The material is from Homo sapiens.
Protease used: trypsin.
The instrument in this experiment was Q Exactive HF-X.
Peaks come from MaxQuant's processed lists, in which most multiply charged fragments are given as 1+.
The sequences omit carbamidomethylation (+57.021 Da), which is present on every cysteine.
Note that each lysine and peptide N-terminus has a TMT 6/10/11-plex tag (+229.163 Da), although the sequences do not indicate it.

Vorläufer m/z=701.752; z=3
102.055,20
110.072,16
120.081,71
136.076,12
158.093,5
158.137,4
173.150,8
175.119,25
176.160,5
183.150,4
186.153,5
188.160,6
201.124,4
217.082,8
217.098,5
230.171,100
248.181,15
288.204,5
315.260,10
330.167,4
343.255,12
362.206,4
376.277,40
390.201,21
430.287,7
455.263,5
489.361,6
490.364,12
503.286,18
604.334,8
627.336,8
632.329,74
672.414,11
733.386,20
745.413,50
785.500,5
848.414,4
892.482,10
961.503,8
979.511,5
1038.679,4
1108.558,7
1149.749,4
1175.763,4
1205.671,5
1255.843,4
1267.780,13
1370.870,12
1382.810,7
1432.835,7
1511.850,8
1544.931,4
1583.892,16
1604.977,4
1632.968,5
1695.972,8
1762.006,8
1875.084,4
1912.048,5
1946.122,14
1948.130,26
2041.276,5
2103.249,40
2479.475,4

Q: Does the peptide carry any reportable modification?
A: The answer is no.

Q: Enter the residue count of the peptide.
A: 15 amino acid residues.

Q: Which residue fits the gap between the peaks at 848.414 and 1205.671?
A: The interval measures 357.257 and matches lysine (K) with a TMT 6/10/11-plex tag, residue mass 357.258.

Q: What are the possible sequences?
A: LSLELLKDSSSPSLR, secure

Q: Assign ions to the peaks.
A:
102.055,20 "imm. E"
110.072,16 "unknown"
120.081,71 "unknown"
136.076,12 "unknown"
158.093,5 "y1-NH3"
158.137,4 "unknown"
173.150,8 "unknown"
175.119,25 "y1"
176.160,5 "unknown"
183.150,4 "unknown"
186.153,5 "unknown"
188.160,6 "unknown"
201.124,4 "unknown"
217.082,8 "unknown"
217.098,5 "unknown"
230.171,100 "intact tag"
248.181,15 "unknown"
288.204,5 "y2"
315.260,10 "a1"
330.167,4 "unknown"
343.255,12 "b1"
362.206,4 "unknown"
376.277,40 "unknown"
390.201,21 "unknown"
430.287,7 "b2"
455.263,5 "y4-NH3"
489.361,6 "unknown"
490.364,12 "unknown"
503.286,18 "unknown"
604.334,8 "unknown"
627.336,8 "unknown"
632.329,74 "unknown"
672.414,11 "b4"
733.386,20 "y7"
745.413,50 "unknown"
785.500,5 "b5"
848.414,4 "y8"
892.482,10 "unknown"
961.503,8 "unknown"
979.511,5 "unknown"
1038.679,4 "unknown"
1108.558,7 "unknown"
1149.749,4 "unknown"
1175.763,4 "unknown"
1205.671,5 "y9"
1255.843,4 "b7"
1267.780,13 "unknown"
1370.870,12 "b8"
1382.810,7 "unknown"
1432.835,7 "unknown"
1511.850,8 "unknown"
1544.931,4 "b10"
1583.892,16 "unknown"
1604.977,4 "unknown"
1632.968,5 "unknown"
1695.972,8 "unknown"
1762.006,8 "unknown"
1875.084,4 "unknown"
1912.048,5 "unknown"
1946.122,14 "unknown"
1948.130,26 "unknown"
2041.276,5 "unknown"
2103.249,40 "precursor"
2479.475,4 "unknown"

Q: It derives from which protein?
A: Serine/threonine-protein kinase mTOR (MTOR, P42345), residues 1287 to 1301.

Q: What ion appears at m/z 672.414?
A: mz=672.414; ion=b4; description=the first 4 residues (LSLE), charge 1+